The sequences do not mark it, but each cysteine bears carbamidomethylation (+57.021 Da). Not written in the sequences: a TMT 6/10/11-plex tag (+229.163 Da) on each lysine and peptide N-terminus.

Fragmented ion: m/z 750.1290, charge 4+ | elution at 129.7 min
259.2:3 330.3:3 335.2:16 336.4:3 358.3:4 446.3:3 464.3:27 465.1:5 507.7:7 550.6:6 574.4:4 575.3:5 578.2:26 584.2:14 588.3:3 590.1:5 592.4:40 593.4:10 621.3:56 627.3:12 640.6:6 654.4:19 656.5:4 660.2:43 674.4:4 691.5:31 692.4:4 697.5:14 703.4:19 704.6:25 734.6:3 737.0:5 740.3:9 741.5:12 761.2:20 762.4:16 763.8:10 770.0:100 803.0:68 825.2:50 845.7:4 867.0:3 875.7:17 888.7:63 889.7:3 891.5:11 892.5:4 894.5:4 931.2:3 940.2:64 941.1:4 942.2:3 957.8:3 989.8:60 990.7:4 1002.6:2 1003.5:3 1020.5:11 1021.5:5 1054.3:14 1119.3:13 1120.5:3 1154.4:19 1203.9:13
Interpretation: KM[+15.9949]ESDLTQLQTEVEEAVQECR (prob. 0.99)
Mods: oxidation on M2; Formula: C118[13C]8H211N31[15N]2O46S2; Calculated monoisotopic mass: 2996.4836 Da; Organism: Mus musculus; Precursor neutral mass: 2996.487 Da; Residues whose order the peaks leave open: K1-M2, E3-L6, T7-Q8, C20-R21
Labelled peaks:
335.2: y2
464.3: y3
465.1: y3 M+1
574.4: y4-H2O
575.3: y4-NH3
590.1: b6^2
592.4: y4
593.4: y4 M+1
674.4: y5-NH3
691.5: y5
692.4: y5 M+1
704.6: b8^2
734.6: b2
761.2: b9^2
762.4: y6
825.2: b10^2
875.7: b11^2
891.5: y7
892.5: y7 M+1
940.2: b12^2
989.8: b13^2
1002.6: y8-H2O
1003.5: y8-NH3
1020.5: y8
1021.5: y8 M+1
1054.3: b14^2
1154.4: b16^2
1203.9: b17^2

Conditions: Taxonomy: Mus musculus. Conditions of this sample: strain: Diversity Outbred; material: heart; mixed in run: 10 mice of ages 6, 12 and 18 months, both sexes. Digestion: trypsin. Fragmentation was carried out by CID, with Orbitrap Fusion as the instrument. Low-resolution MS/MS; allow 0.5 m/z on fragment masses.